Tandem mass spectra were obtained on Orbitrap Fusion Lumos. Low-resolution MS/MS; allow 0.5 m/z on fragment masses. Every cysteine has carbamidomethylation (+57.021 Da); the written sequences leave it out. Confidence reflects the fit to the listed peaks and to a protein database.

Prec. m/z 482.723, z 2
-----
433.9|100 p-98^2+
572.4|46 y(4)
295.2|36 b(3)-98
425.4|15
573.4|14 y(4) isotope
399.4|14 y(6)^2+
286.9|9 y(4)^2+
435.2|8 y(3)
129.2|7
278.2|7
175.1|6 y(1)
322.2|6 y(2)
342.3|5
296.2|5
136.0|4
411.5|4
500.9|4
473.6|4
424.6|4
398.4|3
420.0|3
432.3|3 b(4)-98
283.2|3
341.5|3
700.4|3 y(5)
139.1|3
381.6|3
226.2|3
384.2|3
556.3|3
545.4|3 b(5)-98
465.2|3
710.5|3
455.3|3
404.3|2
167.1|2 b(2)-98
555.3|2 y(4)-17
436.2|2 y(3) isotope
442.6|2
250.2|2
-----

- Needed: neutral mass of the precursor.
  963.431 Da, the result of (m/z minus 1.00728) times 2.

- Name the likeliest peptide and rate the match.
  S[Phospho]PQHLFR
Est. probability: 90%
Other candidates: none close

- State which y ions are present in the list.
  y1, y2, y3, y4, y5 and y6.

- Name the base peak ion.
  What appears at m/z 433.9 is p-98^2+, namely the whole peptide after loss of phosphoric acid.